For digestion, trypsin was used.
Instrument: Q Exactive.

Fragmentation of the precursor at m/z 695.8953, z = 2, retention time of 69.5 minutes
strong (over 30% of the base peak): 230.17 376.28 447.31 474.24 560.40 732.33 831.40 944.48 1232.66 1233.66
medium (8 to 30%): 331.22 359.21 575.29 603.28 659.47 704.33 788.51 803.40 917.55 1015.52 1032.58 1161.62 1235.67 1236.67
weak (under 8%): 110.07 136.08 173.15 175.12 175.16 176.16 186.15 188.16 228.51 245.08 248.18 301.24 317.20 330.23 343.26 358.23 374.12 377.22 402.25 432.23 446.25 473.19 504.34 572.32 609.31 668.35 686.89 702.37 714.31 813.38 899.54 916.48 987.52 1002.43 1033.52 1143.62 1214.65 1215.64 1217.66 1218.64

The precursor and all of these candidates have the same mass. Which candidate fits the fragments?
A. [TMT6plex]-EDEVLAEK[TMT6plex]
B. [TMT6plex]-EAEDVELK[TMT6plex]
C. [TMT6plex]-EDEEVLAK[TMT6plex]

C - [TMT6plex]-EDEEVLAK[TMT6plex]. Matched b and y fragment ions: 8 for A, 4 for B and 15 for C.

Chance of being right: 99%
Explained peaks:
tag ion	230.17
internal-DE	245.08
y4++	330.23
a1	331.22
b1	359.21
internal-DEE	374.12
y1	376.28
a2	446.25
y2	447.31
internal-DEEV	473.19
b2	474.24
y3	560.40
a3	575.29
b3	603.28
y4	659.47
parent-H2O++	686.89
a4	704.33
b4-H2O	714.31
b4	732.33
y5	788.51
a5	803.40
b5-H2O	813.38
b5	831.40
y6-H2O	899.54
a6	916.48
y6	917.55
b6	944.48
a7	987.52
b7	1015.52
y7	1032.58